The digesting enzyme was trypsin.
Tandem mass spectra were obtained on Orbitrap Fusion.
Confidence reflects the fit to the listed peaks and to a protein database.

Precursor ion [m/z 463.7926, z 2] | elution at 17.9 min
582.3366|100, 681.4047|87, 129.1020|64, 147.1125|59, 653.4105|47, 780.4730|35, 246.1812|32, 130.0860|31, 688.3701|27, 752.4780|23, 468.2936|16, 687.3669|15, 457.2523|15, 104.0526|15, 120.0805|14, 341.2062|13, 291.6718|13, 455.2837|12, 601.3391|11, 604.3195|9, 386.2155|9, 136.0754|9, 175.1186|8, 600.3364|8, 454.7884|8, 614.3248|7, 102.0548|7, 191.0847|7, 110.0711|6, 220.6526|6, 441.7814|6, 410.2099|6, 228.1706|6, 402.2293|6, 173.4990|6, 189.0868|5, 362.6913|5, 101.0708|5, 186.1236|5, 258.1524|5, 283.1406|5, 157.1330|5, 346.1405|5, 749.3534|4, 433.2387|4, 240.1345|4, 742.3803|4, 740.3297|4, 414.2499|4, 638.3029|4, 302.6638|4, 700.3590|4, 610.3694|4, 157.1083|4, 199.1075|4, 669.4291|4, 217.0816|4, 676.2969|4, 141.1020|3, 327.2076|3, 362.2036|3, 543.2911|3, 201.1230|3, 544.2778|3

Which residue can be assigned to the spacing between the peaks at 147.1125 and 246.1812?
Difference 99.0687, in line with valine (V) (residue mass 99.0684).

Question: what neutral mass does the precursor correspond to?
Using (m/z − 1.00728) × 2, the mass is 925.571 Da.

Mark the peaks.
y1 +K (147.1125) | y2 +V (246.1812) | y6 (669.4291) | b4 (468.2936) | b5 +N (582.3366) | b5++ (291.6718) | b6 +V (681.4047) | b6++ (341.2062) | b7 +V (780.4730) | y1-H2O (129.1020) | y1-NH3 (130.0860) | y2-H2O (228.1706) | a6 (653.4105) | a7 (752.4780) | parent-H2O++ (454.7884) | parent-NH3++ (455.2837) | int(TP) (199.1075)

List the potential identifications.
RTPINVVK
Estimated confidence: near certain
Next best: n/a

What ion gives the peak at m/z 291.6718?
m/z 291.6718 is labelled b5++, which refers to the first 5 residues (RTPIN), charge 2+.

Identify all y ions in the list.
y1, y2 and y6.